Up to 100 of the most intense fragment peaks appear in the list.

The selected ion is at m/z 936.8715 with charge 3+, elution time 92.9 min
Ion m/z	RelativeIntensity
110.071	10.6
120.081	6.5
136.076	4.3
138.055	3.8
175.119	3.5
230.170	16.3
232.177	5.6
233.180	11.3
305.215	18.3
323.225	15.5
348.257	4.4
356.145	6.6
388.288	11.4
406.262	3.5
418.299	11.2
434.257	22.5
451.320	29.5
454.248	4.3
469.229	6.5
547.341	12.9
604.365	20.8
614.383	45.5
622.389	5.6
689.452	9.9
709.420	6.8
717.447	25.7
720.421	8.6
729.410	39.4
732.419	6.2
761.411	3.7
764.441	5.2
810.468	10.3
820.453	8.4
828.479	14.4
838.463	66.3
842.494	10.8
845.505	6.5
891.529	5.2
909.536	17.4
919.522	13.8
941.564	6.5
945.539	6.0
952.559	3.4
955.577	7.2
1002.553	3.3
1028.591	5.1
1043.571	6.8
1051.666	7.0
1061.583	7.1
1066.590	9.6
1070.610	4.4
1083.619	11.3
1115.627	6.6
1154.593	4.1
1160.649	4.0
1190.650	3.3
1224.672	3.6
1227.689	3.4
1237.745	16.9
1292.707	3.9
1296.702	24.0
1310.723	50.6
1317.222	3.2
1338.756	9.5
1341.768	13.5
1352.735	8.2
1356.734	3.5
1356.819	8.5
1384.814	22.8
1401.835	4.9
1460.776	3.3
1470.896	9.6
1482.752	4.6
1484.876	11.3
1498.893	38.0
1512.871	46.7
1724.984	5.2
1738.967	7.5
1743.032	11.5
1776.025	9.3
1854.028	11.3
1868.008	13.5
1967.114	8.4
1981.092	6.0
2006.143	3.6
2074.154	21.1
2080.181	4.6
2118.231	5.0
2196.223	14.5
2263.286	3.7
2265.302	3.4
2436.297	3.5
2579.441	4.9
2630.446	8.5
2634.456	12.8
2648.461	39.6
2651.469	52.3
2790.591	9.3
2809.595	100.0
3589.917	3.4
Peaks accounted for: 120.081 F immonium, 136.076 Y immonium, 305.215 tag ion, 356.145 internal-PEE, 406.262 a1, 434.257 b1, 451.320 y1, 469.229 internal-PEEL, 547.341 b2, 604.365 b3, 614.383 y2, 689.452 a4, 717.447 b4, 729.410 y3, 842.494 y4, 891.529 a5, 919.522 b5, 945.539 y10^2, 955.577 y5, 1066.590 b6, 1292.707 y8-H2O, 1310.723 y8, 1470.896 a7, 1498.893 b7, 1724.984 b9, 1743.032 y9, 1854.028 b10, 1967.114 b11, 2074.154 y11-H2O, 2080.181 b12
First choice: [+304.2071]-EIGLW[+15.9949]FK[+304.2071]PEELIDYK[+304.2071]
ID confidence: highly likely, 90%
Could also be: none
Formula: C115[13C]21H209N21[15N]6O35
Theoretical neutral mass: 2807.5931 Da
Cleavages seen: 13 of 14
Neutral mass: 2807.593 Da

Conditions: The specimen is from Rattus norvegicus. Sample details: material: hippocampus; time: aged (70 weeks old at start); tmt mix: ethanol gavage and water gavage rats; fraction: 10. Proteolysis was carried out with trypsin. The data come from Q Exactive HF.